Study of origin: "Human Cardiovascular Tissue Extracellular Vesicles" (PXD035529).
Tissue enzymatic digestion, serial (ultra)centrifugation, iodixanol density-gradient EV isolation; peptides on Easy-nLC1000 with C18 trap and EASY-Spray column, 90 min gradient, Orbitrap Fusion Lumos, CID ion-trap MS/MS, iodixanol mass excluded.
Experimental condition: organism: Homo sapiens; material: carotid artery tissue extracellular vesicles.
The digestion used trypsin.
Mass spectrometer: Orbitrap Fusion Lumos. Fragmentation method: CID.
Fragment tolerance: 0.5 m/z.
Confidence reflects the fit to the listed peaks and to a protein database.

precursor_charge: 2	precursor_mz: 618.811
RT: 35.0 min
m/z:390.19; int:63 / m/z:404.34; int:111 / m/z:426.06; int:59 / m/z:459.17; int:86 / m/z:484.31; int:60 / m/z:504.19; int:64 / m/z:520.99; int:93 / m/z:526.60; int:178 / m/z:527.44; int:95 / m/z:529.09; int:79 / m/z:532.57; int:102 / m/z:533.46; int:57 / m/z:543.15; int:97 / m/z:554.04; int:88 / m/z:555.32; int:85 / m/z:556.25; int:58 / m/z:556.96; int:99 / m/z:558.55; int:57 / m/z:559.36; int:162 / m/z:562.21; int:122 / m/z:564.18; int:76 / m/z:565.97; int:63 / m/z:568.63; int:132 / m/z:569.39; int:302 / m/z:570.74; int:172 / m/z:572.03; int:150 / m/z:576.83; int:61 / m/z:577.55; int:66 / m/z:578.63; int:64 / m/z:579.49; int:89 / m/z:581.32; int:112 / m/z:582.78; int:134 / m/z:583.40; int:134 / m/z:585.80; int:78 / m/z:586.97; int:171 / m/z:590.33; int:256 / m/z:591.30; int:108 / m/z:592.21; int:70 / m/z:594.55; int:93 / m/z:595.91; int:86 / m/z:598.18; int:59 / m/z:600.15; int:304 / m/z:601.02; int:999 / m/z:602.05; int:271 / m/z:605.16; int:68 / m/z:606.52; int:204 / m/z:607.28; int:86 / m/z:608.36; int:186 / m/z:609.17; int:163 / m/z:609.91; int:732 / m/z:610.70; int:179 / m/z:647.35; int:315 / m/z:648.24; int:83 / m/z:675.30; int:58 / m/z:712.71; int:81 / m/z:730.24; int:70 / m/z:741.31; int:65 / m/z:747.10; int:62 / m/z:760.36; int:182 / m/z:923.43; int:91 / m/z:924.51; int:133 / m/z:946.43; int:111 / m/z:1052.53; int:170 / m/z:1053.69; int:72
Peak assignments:
404.34: y(4)
459.17: b(4)-H2O
583.40: y(11)²⁺
590.33: b(5) or y(6)
609.91: precursor-H2O²⁺
647.35: y(7)
648.24: y(7) M+1
760.36: y(8)
923.43: y(9)
946.43: b(9)
1052.53: y(10)
1053.69: y(10) M+1
Peptide: AIEM[Dioxidation]LGGELGSK [90%]
Modified residues: dioxidation on M4 | Molecular formula: C51H89N13O20S | Precursor neutral mass: 1235.607 Da | Order taken from the database: G6-E8, G10-K12